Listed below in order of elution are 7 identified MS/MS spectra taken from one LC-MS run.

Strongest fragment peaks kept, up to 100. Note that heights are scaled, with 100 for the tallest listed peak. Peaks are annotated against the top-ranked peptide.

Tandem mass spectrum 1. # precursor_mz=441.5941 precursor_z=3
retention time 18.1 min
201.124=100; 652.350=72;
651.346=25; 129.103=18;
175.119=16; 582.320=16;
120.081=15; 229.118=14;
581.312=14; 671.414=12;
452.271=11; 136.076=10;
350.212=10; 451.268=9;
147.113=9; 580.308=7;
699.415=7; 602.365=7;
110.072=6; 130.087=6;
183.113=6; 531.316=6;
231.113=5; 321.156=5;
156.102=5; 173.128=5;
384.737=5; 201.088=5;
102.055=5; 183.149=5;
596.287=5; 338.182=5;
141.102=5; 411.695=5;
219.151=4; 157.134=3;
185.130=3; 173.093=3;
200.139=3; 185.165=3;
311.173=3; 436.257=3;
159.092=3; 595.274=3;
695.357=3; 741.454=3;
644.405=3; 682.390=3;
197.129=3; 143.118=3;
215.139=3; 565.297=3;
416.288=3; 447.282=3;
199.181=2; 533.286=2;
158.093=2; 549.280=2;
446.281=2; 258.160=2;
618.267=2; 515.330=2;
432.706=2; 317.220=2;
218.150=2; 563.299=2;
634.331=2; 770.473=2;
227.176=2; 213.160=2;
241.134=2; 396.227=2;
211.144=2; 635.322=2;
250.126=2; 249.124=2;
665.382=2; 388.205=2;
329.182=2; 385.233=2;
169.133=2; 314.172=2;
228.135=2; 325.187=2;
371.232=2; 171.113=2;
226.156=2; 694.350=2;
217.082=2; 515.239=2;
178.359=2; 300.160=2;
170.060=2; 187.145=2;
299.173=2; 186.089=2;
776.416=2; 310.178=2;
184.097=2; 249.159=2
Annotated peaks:
129.10 y1-H2O
582.32 b5
147.11 y1
130.09 y1-NH3
531.32 y5
102.06 immonium E
436.26 b4-NH3
741.45 y7
644.41 y6
565.30 b5-NH3
416.29 y4
317.22 y3
371.23 y7^2
226.16 b2
Sequence: KPINEPLDVGIK - probable, 90%
Modified residues: none
Molecular formula: C60H103N15O18

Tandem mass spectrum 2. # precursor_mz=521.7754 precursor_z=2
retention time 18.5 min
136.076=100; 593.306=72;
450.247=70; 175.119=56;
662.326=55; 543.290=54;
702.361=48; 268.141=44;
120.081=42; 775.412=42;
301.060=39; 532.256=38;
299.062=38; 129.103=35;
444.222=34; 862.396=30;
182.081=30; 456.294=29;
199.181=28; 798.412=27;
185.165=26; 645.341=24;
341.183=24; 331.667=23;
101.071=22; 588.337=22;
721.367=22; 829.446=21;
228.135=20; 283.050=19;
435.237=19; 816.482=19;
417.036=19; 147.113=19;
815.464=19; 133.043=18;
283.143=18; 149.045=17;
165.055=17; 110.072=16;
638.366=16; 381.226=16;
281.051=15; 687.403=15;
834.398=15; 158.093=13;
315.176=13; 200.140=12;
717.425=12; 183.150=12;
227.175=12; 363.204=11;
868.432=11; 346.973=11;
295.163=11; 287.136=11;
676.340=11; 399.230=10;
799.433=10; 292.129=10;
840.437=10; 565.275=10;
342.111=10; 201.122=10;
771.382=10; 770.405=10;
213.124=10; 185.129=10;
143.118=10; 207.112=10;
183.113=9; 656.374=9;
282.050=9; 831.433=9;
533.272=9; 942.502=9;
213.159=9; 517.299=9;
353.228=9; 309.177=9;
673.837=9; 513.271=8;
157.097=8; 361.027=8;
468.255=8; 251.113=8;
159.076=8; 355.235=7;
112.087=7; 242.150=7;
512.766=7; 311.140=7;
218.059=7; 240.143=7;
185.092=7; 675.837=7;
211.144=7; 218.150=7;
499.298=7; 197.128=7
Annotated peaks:
593.31 b5
450.25 y3
175.12 y1
662.33 y5
268.14 b2
120.08 immonium F
775.41 y6
331.67 y5^2
101.07 immonium Q
721.37 b6
283.14 y4^2
381.23 b3
158.09 y1-NH3
868.43 b7
840.44 a7
565.28 y4
353.23 a3
513.27 precursor-H2O^2 isotope
251.11 b2-NH3
112.09 immonium R-NH3
512.77 precursor-H2O^2
240.14 a2
Sequence: [Gln->pyro-Glu]-QRLPDQFR - secure, 99%
Modified residues: cyclisation to pyroglutamate on the N-terminus
Molecular formula: C46H71N15O13
Looks chimeric with: ILQVAGIEAK (2+), giving y1 147.11, y2 218.15, b2 227.18, b3 355.24, y5 517.30, y6 588.34, y7 687.40, y8 815.46

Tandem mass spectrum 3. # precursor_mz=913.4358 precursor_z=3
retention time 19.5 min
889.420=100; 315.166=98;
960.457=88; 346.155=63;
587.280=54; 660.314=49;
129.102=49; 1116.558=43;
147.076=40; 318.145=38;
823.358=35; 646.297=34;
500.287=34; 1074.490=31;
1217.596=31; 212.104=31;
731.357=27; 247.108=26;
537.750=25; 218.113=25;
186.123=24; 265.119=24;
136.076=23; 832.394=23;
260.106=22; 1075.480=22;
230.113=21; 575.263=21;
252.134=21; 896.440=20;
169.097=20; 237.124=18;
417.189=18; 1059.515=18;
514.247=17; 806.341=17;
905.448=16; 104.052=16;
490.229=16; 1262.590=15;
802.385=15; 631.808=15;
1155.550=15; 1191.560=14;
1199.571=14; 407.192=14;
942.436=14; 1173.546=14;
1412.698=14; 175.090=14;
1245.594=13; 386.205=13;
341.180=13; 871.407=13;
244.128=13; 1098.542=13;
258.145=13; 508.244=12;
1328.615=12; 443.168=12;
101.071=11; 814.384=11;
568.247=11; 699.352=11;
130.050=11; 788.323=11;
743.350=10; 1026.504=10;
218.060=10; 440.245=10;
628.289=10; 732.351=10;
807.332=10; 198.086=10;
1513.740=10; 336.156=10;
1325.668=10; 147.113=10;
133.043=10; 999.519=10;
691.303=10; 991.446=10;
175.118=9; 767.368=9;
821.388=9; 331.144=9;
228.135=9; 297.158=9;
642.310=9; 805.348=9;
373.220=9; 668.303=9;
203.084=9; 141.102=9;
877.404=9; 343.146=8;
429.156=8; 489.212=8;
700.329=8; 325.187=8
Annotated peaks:
889.42 y9
315.17 y3
960.46 y10
346.16 internal-C[Carbamidomethyl]GK
660.31 y6
1116.56 y12
147.08 y1
318.15 b3-H2O
823.36 b8
500.29 y5
1074.49 b11-H2O
1217.60 y13
212.10 internal-NP
731.36 y7
247.11 b2-H2O
218.11 y2
186.12 internal-GK
265.12 b2
136.08 immonium Y
832.39 y8
260.11 internal-MQ
1075.48 b11-NH3
230.11 internal-QT
169.10 internal-PA
237.12 a2
417.19 internal-AC[Carbamidomethyl]GK
1059.52 y11
806.34 b8-NH3
104.05 immonium M
490.23 b5-H2O
1262.59 b13
1191.56 b12
1199.57 y13-H2O
407.19 b4
942.44 y10-H2O
1173.55 b12-H2O
175.09 internal-AM-CO
386.21 internal-QTGV
871.41 y9-H2O
244.13 internal-TAA
1098.54 y12-H2O
258.15 internal-TGV
508.24 b5
1328.62 y14-NH3
101.07 immonium Q
814.38 y8-H2O
130.05 y1-NH3
218.06 internal-C[Carbamidomethyl]G
336.16 b3
133.04 immonium C(cam)
691.30 b7-H2O
991.45 b10
331.14 internal-AMQ
228.14 internal-GVA
297.16 y3-H2O
805.35 b8-H2O
203.08 internal-AM
141.10 internal-PA-CO
Sequence: YTAATSNNPATVAMQTGVAGTAC[Carbamidomethyl]GKPAQ - secure, 99%
Modified residues: carbamidomethylation on C23
Molecular formula: C113H184N34O41S2

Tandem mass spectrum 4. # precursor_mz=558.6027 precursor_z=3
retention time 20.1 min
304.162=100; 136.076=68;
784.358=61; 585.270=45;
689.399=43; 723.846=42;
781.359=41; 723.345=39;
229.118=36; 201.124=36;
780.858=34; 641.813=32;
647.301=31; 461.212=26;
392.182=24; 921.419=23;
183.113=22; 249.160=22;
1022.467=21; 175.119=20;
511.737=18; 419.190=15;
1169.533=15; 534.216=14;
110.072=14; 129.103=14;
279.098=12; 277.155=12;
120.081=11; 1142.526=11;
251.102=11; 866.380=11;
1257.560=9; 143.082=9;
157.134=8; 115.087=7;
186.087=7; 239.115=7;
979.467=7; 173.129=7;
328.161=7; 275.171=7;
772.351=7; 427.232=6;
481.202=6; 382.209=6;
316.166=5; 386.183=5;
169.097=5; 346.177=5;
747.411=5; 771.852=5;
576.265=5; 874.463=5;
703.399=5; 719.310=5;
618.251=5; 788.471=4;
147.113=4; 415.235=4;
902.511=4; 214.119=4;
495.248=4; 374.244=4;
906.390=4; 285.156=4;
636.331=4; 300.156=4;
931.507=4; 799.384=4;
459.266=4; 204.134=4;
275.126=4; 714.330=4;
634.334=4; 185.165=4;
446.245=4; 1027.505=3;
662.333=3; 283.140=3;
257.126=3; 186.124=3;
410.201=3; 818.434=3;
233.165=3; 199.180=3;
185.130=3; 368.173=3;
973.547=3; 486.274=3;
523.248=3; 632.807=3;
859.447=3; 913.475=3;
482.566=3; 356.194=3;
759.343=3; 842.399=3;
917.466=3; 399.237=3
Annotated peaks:
304.16 y2
136.08 immonium Y
784.36 y6
585.27 y9^2
723.85 y11^2 isotope
781.36 y12^2 isotope
723.35 y11^2
229.12 b2
201.12 a2
780.86 y12^2
641.81 y10^2
647.30 y5
461.21 y7^2
392.18 b3
921.42 y7
249.16 internal-YL-CO
1022.47 y8
175.12 y1
511.74 y8^2
419.19 y3
1169.53 y9
534.22 y4
110.07 immonium H
279.10 internal-DY
277.16 internal-YL
120.08 immonium F
251.10 internal-DY-CO
239.12 internal-TH
772.35 y12-NH3^2
481.20 internal-HLDD
386.18 internal-FTH
771.85 y12-H2O^2
576.27 y9-H2O^2
275.13 internal-HH
1027.51 b8
368.17 internal-FTH-H2O
632.81 y10-H2O^2
482.57 y11^3
Sequence: LDYLFTHHLDDER - secure, 99%
Modified residues: none
Molecular formula: C75H108N20O24

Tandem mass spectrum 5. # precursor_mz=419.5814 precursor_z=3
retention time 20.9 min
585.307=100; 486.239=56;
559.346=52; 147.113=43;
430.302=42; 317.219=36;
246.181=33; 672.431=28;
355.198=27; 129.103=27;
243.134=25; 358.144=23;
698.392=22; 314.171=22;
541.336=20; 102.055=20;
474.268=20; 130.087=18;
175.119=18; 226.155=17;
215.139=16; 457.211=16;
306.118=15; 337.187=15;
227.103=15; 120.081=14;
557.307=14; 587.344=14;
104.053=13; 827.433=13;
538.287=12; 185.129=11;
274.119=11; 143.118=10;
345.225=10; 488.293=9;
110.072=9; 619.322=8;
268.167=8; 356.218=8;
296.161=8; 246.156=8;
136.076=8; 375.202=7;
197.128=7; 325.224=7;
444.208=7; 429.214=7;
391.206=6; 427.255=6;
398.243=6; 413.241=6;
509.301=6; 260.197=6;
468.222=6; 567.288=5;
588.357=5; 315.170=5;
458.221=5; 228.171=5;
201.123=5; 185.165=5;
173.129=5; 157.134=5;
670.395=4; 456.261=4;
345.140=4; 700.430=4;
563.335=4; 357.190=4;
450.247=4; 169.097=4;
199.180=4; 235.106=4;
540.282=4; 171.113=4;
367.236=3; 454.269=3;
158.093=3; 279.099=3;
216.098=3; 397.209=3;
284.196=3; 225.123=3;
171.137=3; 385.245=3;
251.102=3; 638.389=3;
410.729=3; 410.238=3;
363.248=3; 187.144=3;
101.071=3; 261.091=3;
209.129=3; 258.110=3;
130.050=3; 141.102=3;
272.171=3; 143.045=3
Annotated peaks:
585.31 b5
486.24 b4
559.35 y5
147.11 y1
430.30 y4
317.22 y3
246.18 y2
672.43 y6
355.20 b3
129.10 y1-H2O
243.13 internal-LE
358.14 internal-PEM
698.39 b6
314.17 internal-ELA
541.34 y5-H2O
102.06 immonium E
130.09 y1-NH3
226.16 b2
215.14 internal-LE-CO
457.21 internal-PEMV
337.19 b3-H2O
227.10 internal-PE
104.05 immonium M
827.43 b7
185.13 internal-LA
143.12 internal-AV-CO
356.22 internal-LEL
296.16 internal-ELA-H2O
427.26 internal-LELA
413.24 internal-ELAV
228.17 y2-H2O
157.13 internal-LA-CO
670.40 a6
169.10 b3-H2O^2
235.11 b4-NH3^2
171.11 internal-AV
284.20 internal-LAV
225.12 internal-LE-H2O
261.09 internal-EM
209.13 b2-NH3
Sequence: KPEMVLELAVK - secure, 99%
Modified residues: none
Molecular formula: C57H101N13O16S

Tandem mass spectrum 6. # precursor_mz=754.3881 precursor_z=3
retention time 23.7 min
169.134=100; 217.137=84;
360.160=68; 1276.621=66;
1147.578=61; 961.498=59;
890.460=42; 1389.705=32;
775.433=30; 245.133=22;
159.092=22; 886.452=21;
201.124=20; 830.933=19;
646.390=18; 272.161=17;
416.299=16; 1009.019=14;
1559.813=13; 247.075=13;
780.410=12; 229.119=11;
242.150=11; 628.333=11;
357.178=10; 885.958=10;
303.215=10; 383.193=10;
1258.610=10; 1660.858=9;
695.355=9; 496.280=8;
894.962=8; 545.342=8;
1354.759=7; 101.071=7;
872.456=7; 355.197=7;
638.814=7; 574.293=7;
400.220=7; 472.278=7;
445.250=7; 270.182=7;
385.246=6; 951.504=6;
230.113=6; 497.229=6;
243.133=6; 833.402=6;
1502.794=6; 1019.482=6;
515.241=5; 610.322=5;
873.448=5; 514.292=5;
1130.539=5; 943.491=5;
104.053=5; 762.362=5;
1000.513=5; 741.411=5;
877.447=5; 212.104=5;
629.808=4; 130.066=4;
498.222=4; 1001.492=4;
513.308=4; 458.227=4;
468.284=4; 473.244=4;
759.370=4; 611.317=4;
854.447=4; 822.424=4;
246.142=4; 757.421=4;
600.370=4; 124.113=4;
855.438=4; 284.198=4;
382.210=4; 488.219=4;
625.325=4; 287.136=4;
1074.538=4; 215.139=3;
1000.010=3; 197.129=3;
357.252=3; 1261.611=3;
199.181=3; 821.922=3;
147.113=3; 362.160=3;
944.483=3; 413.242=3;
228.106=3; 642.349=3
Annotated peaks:
217.14 a2
360.16 b3
1276.62 y10
1147.58 y9
961.50 y8
890.46 y7
1389.71 y11
775.43 y6
245.13 b2
159.09 immonium W
886.45 y15-NH3^2
201.12 internal-DL-CO
830.93 y14^2
646.39 y5
272.16 internal-TGL
416.30 y3
1009.02 y17^2
1559.81 y13
247.08 internal-MD
780.41 y13^2
229.12 internal-DL
242.15 internal-LQ
357.18 internal-DLQ
885.96 y15-H2O^2
303.22 y2
1258.61 y10-H2O
1660.86 y14
695.36 y11^2
894.96 y15^2
545.34 y4
101.07 immonium Q
872.46 b8
638.81 y10^2
574.29 y9^2
400.22 internal-LQTG
445.25 a4
385.25 internal-TGLI
951.50 y16^2
230.11 internal-QT
243.13 internal-IE
1502.79 y12
943.49 y8-H2O
104.05 immonium M
1000.51 y17-NH3^2
212.10 internal-QT-H2O
629.81 y10-H2O^2
458.23 internal-DLQT
473.24 b4
759.37 b7
854.45 b8-H2O
822.42 y14-NH3^2
757.42 y6-H2O
855.44 b8-NH3
284.20 internal-GLI
488.22 internal-MDLQ
287.14 internal-QTG
1074.54 y18^2
215.14 internal-IE-CO
1000.01 y17-H2O^2
821.92 y14-H2O^2
147.11 y1
413.24 internal-GLIE
Sequence: LMDLQTGLIEWADETEIRK - secure, 99%
Modified residues: none
Molecular formula: C99H161N25O33S

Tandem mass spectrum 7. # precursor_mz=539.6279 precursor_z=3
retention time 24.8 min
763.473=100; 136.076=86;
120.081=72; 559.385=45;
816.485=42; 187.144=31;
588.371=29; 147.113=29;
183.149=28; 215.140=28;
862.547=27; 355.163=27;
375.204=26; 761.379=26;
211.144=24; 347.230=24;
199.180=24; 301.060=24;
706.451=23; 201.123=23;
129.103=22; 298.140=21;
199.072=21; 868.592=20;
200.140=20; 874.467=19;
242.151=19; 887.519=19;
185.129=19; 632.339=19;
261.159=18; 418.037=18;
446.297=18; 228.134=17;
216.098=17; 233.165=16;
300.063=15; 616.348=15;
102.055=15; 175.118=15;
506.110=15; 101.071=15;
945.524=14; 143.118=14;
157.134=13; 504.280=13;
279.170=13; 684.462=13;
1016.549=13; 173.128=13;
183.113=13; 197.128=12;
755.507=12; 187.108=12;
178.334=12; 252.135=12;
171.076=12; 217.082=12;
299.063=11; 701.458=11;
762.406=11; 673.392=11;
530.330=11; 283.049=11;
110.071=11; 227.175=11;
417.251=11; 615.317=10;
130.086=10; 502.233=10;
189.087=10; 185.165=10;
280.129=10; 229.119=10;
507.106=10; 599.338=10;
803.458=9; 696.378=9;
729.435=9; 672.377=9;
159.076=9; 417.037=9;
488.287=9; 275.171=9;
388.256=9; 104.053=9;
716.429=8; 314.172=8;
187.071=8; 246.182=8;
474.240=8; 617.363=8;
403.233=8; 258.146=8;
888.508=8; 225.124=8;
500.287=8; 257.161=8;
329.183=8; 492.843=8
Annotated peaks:
187.14 a2
215.14 b2
761.38 y6
874.47 y7
632.34 y5
102.06 immonium E
175.12 y1
101.07 immonium Q
504.28 y4
1016.55 y9
197.13 b2-H2O
615.32 y5-NH3
672.38 b7
104.05 immonium M
403.23 y3
Sequence: TLLAMAAALEQTVER - probable, 90%
Modified residues: none
Molecular formula: C69H121N19O23S
Looks chimeric with: ESVGFLVTVK (2+), giving y1 147.11, b2 217.08, y2 246.18, y3 347.23, y4 446.30, y5 559.39, y6 706.45, y7 763.47, y8 862.55

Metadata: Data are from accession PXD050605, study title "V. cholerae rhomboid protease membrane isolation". The sample was prepared from Vibrio cholerae O1 biovar El Tor str. N16961. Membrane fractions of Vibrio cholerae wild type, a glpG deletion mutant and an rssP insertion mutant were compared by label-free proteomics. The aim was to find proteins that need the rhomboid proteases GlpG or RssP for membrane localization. Sample details: strain: N16961; material: membrane fraction; fraction: gel band 10. The digest was prepared with trypsin. Instrument | Orbitrap Fusion Lumos.